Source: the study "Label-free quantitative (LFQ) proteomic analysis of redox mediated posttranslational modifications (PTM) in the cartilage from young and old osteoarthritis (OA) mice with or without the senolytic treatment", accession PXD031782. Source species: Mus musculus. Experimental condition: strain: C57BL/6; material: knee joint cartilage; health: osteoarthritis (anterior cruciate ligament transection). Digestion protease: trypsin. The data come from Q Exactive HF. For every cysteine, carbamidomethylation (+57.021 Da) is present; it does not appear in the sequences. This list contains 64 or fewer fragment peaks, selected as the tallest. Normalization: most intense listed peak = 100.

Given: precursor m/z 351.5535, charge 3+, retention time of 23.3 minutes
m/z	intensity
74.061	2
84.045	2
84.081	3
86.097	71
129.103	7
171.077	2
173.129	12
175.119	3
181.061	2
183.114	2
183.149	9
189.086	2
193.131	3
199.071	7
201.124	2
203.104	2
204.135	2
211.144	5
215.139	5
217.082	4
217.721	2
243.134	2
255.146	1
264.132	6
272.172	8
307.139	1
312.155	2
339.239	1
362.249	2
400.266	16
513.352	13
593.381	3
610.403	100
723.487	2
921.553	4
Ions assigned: 610.403 is y5, 86.097 is Imm-L/I, 400.266 is y3, 513.352 is y4, 173.129 is internal SL-CO, 183.149 is internal LP-CO, 272.172 is y2, 199.071 is internal ES-H2O, 215.139 is a2, 211.144 is internal LP, 217.082 is internal ES, 921.553 is y8-H2O, 175.119 is y1, 593.381 is y5-NH3, 84.081 is Imm-K-NH3, 312.155 is b3-H2O, 189.086 is internal ES-CO, 183.114 is internal SL-H2O, 201.124 is internal SL, 723.487 is y6, 84.045 is Imm-E-H2O, 362.249 is y6 2+, 243.134 is b2, 255.146 is y2-NH3, 339.239 is internal PIK
Best hit: IESLPIKPR
Confidence: almost certain, 99%
Alternatives: -
Formula: C48H85N13O13
Calculated monoisotopic mass: 1051.6390 Da
Precursor error: -0.3 ppm
Matched intensity: 91%
Bonds covered: 7 of 8
Protein match: Collagen alpha-1(IX) chain (Col9a1, Q05722)
Protein positions: 201-209
Organism: Mus musculus